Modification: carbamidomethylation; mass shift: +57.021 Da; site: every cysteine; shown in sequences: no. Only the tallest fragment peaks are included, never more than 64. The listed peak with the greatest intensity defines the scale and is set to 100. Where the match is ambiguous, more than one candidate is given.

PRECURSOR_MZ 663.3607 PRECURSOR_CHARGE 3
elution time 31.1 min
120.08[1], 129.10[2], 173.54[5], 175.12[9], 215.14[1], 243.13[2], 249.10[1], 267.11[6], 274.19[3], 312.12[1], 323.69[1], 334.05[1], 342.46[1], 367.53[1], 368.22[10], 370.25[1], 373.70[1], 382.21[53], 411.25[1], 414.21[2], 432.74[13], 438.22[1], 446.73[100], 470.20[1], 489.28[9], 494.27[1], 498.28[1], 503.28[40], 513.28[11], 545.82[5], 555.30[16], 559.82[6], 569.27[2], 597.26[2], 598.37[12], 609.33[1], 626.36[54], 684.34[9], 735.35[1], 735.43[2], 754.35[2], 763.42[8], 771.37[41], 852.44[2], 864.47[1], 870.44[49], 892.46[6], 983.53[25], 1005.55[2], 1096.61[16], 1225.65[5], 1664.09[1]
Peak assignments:
- b7^2, 446.73
- b5, 626.36
- b6^2, 382.21
- y8, 870.44
- y7, 771.37
- b8^2, 503.28
- y9, 983.53
- y10, 1096.61
- y5, 555.30
- a5, 598.37
- b4, 513.28
- y1, 175.12
- y6, 684.34
- b6, 763.42
- internal-HE, 267.11
- b7, 892.46
- b9^2, 559.82
- y11, 1225.65
- y2, 274.19
- y8-H2O, 852.44
- y7-NH3, 754.35
- b3, 414.21
- b8, 1005.55
- internal-EL, 243.13
- a6, 735.43
- b8-H2O^2, 494.27
- a7, 864.47
- b6-NH3^2, 373.70
- b7-NH3^2, 438.22
- internal-EL-CO, 215.14
- y4, 498.28
- b5-NH3, 609.33
- internal-HE-H2O, 249.10
- y3, 411.25
Possible peptides:
#1 RQEVIHELIVSEGSHVR | 0.99
Formula: C85H142N28O27; Mass error: +0.2 ppm; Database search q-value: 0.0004; Measured neutral mass: 1987.060 Da; Order not fixed by the main ion series: R1-E3

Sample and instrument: Cleavage enzyme: trypsin. Measurements were performed with Orbitrap Fusion as the instrument.